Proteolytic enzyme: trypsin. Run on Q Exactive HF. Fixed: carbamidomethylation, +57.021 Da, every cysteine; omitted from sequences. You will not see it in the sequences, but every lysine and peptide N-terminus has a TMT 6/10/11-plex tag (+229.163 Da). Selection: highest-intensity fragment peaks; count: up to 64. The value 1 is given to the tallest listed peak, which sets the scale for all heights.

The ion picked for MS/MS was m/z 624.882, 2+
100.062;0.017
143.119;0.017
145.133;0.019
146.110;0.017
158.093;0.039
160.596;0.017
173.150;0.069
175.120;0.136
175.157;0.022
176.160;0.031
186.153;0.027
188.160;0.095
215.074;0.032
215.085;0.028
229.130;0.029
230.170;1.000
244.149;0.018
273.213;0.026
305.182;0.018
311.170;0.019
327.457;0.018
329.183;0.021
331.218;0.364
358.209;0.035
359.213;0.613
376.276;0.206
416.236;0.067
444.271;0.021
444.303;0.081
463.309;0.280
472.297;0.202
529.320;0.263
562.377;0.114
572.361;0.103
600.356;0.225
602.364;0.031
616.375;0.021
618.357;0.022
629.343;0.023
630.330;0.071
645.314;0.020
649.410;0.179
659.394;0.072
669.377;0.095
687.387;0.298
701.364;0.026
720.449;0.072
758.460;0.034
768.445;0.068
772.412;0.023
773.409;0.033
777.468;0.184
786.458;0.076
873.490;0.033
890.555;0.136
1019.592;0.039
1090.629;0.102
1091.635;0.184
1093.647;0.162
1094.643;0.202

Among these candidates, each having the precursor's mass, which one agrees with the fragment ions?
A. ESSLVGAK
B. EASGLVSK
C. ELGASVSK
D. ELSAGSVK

C.

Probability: 99%
Fragment ions:
230.170	cleaved tag
359.213	b1
331.218	a1
687.387	b5
463.309	y2
529.320	b3
600.356	b4
376.276	y1
472.297	b2
777.468	y6
649.410	y4
890.555	y7
562.377	y3
572.361	a4
669.377	b5-H2O
444.303	a2
786.458	b6
659.394	a5
720.449	y5
768.445	b6-H2O
758.460	a6
873.490	b7
329.183	internal LGAS
616.375	precursor-NH3++